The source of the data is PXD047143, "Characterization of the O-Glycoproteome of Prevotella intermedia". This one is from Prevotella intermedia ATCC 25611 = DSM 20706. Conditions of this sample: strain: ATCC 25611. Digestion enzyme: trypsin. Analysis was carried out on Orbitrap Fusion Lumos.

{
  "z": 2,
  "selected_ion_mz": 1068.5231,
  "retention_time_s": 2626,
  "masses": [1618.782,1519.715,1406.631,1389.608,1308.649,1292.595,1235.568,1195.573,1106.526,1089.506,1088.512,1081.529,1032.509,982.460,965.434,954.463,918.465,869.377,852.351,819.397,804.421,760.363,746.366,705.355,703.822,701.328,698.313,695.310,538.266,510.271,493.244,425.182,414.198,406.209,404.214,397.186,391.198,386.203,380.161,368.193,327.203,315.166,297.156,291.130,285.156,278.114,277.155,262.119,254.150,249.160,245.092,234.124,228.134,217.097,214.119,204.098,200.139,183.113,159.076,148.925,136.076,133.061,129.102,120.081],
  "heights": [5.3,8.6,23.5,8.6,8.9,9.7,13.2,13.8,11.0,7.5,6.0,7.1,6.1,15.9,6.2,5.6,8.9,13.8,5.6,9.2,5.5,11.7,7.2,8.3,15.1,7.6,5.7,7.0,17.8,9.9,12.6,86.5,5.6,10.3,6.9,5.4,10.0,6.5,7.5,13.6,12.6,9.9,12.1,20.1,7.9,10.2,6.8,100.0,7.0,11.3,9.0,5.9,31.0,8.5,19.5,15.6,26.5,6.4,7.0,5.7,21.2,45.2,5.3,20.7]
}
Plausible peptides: {"FNYIYNKYEGNIVNISAN": "firm, 99%"}
Mods: none
Calculated mass: 2135.0324 Da
Mass error: -0.3 ppm
Backbone bonds with an ion: 14 of 17
Neutral mass: 2135.032 Da
Residues whose order the peaks leave open: F1-N2, N6-Y8
Ions assigned:
- 262.119: b2
- 425.182: b3
- 133.061: y1
- 228.134: int. NI
- 200.139: int. NI-CO
- 1406.631: b11
- 136.076: imm(Y)
- 120.081: imm(F)
- 291.130: y3
- 214.119: int. VN
- 538.266: b4
- 204.098: y2
- 703.822: b11++
- 1235.568: b9
- 327.203: int. NIV
- 297.156: int. NIS-H2O
- 760.363: b12++
- 249.160: int. YI-CO
- 1106.526: b8
- 406.209: int. YNK
- 278.114: int. NY
- 391.198: int. NYI
- 315.166: int. NIS
- 510.271: a4
- 1292.595: b10
- 245.092: b2-NH3
- 1389.608: b11-NH3
- 1519.715: b12
- 285.156: int. GNI
- 701.328: b5
- 1089.506: b8-NH3
- 695.310: b11-NH3++
- 159.076: int. SA
- 404.214: y4
- 277.155: int. YI
- 386.203: y4-H2O
- 1088.512: b8-H2O
- 234.124: a2
- 414.198: int. EGNI
- 397.186: a3
- 1618.782: b13